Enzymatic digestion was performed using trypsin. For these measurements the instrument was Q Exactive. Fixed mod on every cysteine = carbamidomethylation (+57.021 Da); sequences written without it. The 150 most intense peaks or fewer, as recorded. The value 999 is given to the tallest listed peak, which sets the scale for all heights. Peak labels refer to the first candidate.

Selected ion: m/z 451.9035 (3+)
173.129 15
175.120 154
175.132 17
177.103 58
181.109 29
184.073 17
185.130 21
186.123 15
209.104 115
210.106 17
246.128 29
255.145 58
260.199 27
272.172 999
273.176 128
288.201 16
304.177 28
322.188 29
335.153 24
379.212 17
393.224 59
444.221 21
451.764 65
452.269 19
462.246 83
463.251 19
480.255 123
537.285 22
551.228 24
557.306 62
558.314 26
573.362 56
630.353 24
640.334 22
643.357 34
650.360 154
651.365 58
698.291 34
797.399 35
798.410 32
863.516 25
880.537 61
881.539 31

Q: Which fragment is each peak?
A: 175.120 y1, 181.109 a2, 185.130 internal AI, 209.104 b2, 210.106 b2 M+1, 255.145 y2-NH3, 272.172 y2, 273.176 y2 M+1, 304.177 b3-H2O, 322.188 b3, 393.224 b4, 444.221 y4, 462.246 b5-H2O, 463.251 b5-H2O M+1, 480.255 b5, 557.306 y5, 558.314 y5 M+1, 650.360 b7, 651.365 b7 M+1, 797.399 b8, 798.410 b8 M+1

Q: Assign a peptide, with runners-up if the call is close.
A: HAIASLGM[Oxidation]IGDPR
Chance of being right: 0.99

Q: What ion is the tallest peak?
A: m/z 272.172 represents y2, namely the last 2 residues (PR), charge 1+.

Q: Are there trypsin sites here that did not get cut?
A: Zero missed sites.

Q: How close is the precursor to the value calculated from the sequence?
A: The error is +1.2 ppm relative to the theoretical m/z of 451.9030.

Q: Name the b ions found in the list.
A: b2, b3, b4, b5, b7 and b8.